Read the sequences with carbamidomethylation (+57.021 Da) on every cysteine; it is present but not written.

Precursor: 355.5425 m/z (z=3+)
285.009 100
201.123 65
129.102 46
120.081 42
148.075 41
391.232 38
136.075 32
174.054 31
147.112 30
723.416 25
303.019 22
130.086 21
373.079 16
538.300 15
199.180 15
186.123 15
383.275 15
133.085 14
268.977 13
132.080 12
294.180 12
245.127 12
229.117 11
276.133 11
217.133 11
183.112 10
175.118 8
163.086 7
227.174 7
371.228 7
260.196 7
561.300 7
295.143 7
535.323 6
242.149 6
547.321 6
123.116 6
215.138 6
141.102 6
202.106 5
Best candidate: IDAVKFMLK
Probability correct: 0.98
Theoretical neutral mass: 1063.6100 Da
Precursor error: -4.0 ppm
Bonds covered: 5 of 8
Protein: Ran-binding protein 17 (RANBP17, Q9H2T7)
Species: Homo sapiens
Neutral mass: 1063.606 Da
Stretches of unproven order: I1-D2, A3-K5
Marked peaks: 120.081 imm. F | 129.102 y(1)-H2O | 130.086 y(1)-NH3 | 147.112 y(1) | 201.123 a(2) | 229.117 b(2) | 260.196 y(2) | 391.232 y(3) | 538.300 y(4)

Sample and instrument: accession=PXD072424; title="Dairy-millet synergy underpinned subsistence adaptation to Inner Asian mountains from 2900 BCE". The sample derives from Homo sapiens. Conditions of this sample: material: dental calculus; extract: EDTA demineralization, FASP tryptic digest. Digestion was done with trypsin. Instrument of acquisition: Q Exactive HF.